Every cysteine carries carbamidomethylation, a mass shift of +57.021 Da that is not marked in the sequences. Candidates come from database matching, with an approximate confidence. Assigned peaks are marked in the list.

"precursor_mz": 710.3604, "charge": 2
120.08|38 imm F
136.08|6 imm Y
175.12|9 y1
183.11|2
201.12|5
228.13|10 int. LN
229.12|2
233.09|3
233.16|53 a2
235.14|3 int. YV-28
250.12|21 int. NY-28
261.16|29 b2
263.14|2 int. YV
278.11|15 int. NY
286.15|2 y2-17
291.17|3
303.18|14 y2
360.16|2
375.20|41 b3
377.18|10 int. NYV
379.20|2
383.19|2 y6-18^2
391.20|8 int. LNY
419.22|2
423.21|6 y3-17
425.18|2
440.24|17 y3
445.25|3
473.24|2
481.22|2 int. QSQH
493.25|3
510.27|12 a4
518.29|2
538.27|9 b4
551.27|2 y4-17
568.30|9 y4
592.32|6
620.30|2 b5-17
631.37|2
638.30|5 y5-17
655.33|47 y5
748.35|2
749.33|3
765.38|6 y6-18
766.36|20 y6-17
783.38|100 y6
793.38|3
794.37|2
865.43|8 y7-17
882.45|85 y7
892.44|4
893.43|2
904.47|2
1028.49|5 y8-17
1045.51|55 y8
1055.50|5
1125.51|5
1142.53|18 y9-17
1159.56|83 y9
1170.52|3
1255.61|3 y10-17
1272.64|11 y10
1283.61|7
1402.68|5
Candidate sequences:
* FLNYVQSQHQR | 99%
Formula: C63H94N20O18; Precursor error: +0.5 ppm; Backbone bonds with an ion: 10 of 10; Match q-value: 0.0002; Observed mass: 1418.706 Da

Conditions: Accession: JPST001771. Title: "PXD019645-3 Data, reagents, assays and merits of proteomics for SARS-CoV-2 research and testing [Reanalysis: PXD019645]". Experimental condition: material: cells. Proteins were subjected to digestion with trypsin. Measured on Orbitrap Fusion Lumos.